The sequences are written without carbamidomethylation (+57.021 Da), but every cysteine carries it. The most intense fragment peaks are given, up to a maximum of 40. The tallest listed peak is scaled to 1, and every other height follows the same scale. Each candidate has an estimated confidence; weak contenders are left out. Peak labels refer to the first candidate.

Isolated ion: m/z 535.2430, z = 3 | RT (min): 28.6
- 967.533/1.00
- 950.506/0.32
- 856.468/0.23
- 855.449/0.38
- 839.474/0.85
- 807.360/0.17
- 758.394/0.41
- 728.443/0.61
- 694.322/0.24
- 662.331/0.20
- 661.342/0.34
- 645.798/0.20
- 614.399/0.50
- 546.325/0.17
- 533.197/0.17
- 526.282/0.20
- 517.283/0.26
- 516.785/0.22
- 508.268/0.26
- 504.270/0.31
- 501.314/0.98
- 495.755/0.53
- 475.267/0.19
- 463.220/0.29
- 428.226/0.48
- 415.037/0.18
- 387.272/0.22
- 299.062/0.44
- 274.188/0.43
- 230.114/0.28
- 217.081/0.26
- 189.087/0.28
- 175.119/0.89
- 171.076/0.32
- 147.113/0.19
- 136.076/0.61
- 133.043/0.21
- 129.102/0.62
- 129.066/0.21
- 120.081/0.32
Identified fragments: 147.113 [y1]; 661.342 [y5]; 758.394 [y6]; 855.449 [y7]; 428.226 [y7²⁺]; 645.798 [y11²⁺]; 694.322 [y12²⁺]; 463.220 [y12³⁺]; 217.081 [b2]; 129.102 [y1-H2O]; 189.087 [a2]; 133.043 [imm. C(cam)]
Suggested sequence: TDPTSSCPPDGRWK
Confidence: very strong, 99%
PTMs: only the fixed ones; Formula: C67H102N20O24S; Share of listed intensity explained: 26%; Bonds covered: 6 of 13; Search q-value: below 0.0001; Protein's organism: Dicentrarchus labrax; Order taken from the database: T1-D2, T4-C7, D10-W13

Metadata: Sample: Dicentrarchus labrax. The sample: material: blood serum. enzyme=trypsin. Instrument of acquisition: Orbitrap Exploris 480.